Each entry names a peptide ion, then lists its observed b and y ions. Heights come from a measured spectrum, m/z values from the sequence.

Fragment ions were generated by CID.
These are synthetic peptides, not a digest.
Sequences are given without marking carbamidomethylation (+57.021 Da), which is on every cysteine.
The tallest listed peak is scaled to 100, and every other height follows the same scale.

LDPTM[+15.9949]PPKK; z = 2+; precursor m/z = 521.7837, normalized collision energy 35
147.113 <0.1> y1
229.118 <3.5> b2
235.160 <0.1> y4 2+
275.208 <0.1> y2
308.678 <0.1> y5 2+
326.171 <0.1> b3
359.202 <0.1> y6 2+
372.261 <0.1> y3
407.728 <100.0> y7 2+
427.219 <0.1> b4
448.731 <0.1> b8 2+
465.242 <3.7> y8 2+
469.313 <3.5> y4
574.254 <2.1> b5
616.349 <0.9> y5
671.307 <0.1> b6
717.396 <1.1> y6
768.360 <0.1> b7
814.449 <12.6> y7
896.455 <0.5> b8
929.476 <0.3> y8

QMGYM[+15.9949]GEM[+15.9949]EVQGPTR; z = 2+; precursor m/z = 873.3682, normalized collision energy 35
276.167 <1.3> y2
317.128 <2.7> b3
373.219 <15.7> y3
430.241 <70.7> y4
467.227 <2.7> y8 2+
480.191 <7.3> b4
558.299 <57.0> y5
560.259 <4.4> y10 2+
627.227 <13.9> b5
633.776 <12.2> y11 2+
657.368 <23.6> y6
684.248 <5.4> b6
715.308 <10.5> y12 2+
743.819 <16.7> y13 2+
786.410 <13.7> y7
809.339 <100.0> y14 2+
813.291 <11.8> b7
933.446 <24.1> y8
960.326 <0.6> b8
1062.488 <6.3> y9
1089.369 <3.1> b9
1119.510 <75.4> y10
1188.437 <13.3> b10
1266.545 <10.0> y11
1316.496 <10.4> b11
1373.517 <3.4> b12
1429.609 <2.2> y12
1470.570 <1.8> b13
1486.630 <9.8> y13
1571.617 <1.3> b14
1617.671 <0.7> y14

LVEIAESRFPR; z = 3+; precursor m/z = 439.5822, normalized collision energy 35
175.119 <0.1> y1
213.160 <7.6> b2
272.172 <0.1> y2
288.174 <0.1> y4 2+
331.690 <2.8> y5 2+
342.202 <1.3> b3
396.212 <0.9> y6 2+
419.240 <0.4> y3
431.730 <2.7> y7 2+
449.753 <0.3> b8 2+
455.286 <0.4> b4
488.272 <8.2> y8 2+
523.287 <0.1> b9 2+
526.324 <0.1> b5
552.793 <100.0> y9 2+
575.341 <0.1> y4
602.328 <3.8> y10 2+
655.366 <0.4> b6
662.373 <0.1> y5
742.398 <0.1> b7
791.416 <0.1> y6
862.453 <0.1> y7
898.499 <0.1> b8

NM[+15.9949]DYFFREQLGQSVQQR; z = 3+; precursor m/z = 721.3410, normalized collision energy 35
216.122 <0.1> y3 2+
262.086 <5.9> b2
265.656 <0.2> y4 2+
303.178 <4.2> y2
309.172 <0.2> y5 2+
373.201 <1.4> y6 2+
377.113 <5.8> b3
401.712 <1.0> y7 2+
431.236 <13.6> y3
458.254 <3.8> y8 2+
495.711 <1.8> b7 2+
522.283 <2.2> y9 2+
530.305 <13.3> y4
540.176 <6.1> b4
560.232 <1.8> b8 2+
586.805 <1.5> y10 2+
617.337 <26.3> y5
624.261 <19.9> b9 2+
664.855 <17.2> y11 2+
680.803 <32.2> b10 2+
687.244 <8.3> b5
738.389 <26.2> y12 2+
745.395 <12.6> y6
773.343 <15.1> b12 2+
802.417 <46.0> y7
811.924 <42.2> y13 2+
816.859 <10.3> b13 2+
834.313 <3.2> b6
866.393 <6.2> b14 2+
915.501 <11.9> y8
930.423 <6.0> b15 2+
950.969 <100.0> y15 2+
990.414 <2.3> b7
1024.486 <1.0> y16 2+
1043.559 <1.1> y9
1119.456 <1.6> b8
1172.602 <1.3> y10
1247.515 <2.8> b9
1328.703 <0.3> y11
1360.599 <2.1> b10
1417.620 <1.3> b11
1545.679 <0.1> b12
1731.780 <0.1> b14

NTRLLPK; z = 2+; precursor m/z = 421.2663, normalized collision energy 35
147.113 <2.9> y1
216.098 <0.7> b2
235.670 <0.1> y4 2+
243.145 <0.5> b4 2+
244.166 <38.2> y2
299.687 <2.2> b5 2+
313.721 <0.2> y5 2+
348.214 <8.1> b6 2+
357.250 <1.9> y3
364.245 <2.6> y6 2+
372.199 <2.1> b3
470.334 <1.4> y4
485.283 <4.5> b4
598.367 <100.0> b5
626.435 <2.5> y5
695.420 <1.0> b6
727.482 <0.7> y6

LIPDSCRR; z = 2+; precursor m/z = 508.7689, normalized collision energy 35
175.119 <2.9> y1
227.175 <4.0> b2
289.645 <45.9> y4 2+
324.228 <0.1> b3
331.220 <0.7> y2
347.158 <1.3> y5 2+
395.685 <100.0> y6 2+
439.255 <1.2> b4
452.227 <2.6> y7 2+
491.251 <1.8> y3
526.287 <0.2> b5
578.283 <6.3> y4
686.318 <0.3> b6
693.310 <1.2> y5
790.362 <8.5> y6
842.419 <3.3> b7
903.447 <0.1> y7

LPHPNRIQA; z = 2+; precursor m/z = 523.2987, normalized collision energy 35
211.144 <0.4> b2
218.114 <0.3> y2
223.132 <0.1> b4 2+
244.153 <0.3> y4 2+
280.153 <0.1> b5 2+
301.174 <0.1> y5 2+
331.198 <0.5> y3
348.203 <3.5> b3
349.701 <3.9> y6 2+
358.204 <0.1> b6 2+
414.746 <0.7> b7 2+
418.230 <100.0> y7 2+
445.256 <0.2> b4
466.757 <3.9> y8 2+
478.775 <5.9> b8 2+
487.299 <2.3> y4
559.299 <0.1> b5
601.342 <1.4> y5
698.394 <14.0> y6
715.400 <0.3> b6
828.484 <0.8> b7
835.453 <2.0> y7
932.506 <0.1> y8
956.542 <0.1> b8

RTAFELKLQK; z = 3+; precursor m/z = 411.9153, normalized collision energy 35
147.113 <11.3> y1
165.100 <0.1> b3 2+
258.156 <10.4> b2
275.171 <3.8> y2
303.156 <1.5> b5 2+
315.221 <100.0> y5 2+
329.193 <29.9> b3
359.698 <0.7> b6 2+
379.742 <0.9> y6 2+
388.255 <45.6> y3
423.745 <1.0> b7 2+
453.276 <3.9> y7 2+
476.262 <41.0> b4
480.287 <10.9> b8 2+
488.795 <11.3> y8 2+
516.350 <26.0> y4
539.319 <2.0> y9 2+
544.317 <21.5> b9 2+
605.304 <97.7> b5
629.434 <16.5> y5
718.388 <26.3> b6
758.477 <2.9> y6
846.483 <5.0> b7
905.545 <0.4> y7
959.567 <0.9> b8
976.583 <0.3> y8
1077.630 <0.2> y9

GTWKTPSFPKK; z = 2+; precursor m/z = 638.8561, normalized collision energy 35
275.208 <5.5> y2
336.179 <1.4> b6 2+
345.156 <15.4> b3
352.211 <1.7> y6 2+
372.261 <44.9> y3
402.734 <2.5> y7 2+
453.229 <3.0> b8 2+
466.782 <4.6> y8 2+
473.251 <19.8> b4
501.756 <5.5> b9 2+
519.329 <4.9> y4
559.821 <50.3> y9 2+
565.803 <14.7> b10 2+
574.298 <63.4> b5
606.361 <25.9> y5
610.345 <9.3> y10 2+
703.414 <84.9> y6
758.383 <2.7> b7
804.461 <100.0> y7
905.452 <35.4> b8
932.556 <28.7> y8
1002.504 <2.9> b9
1118.636 <5.1> y9
1130.599 <22.6> b10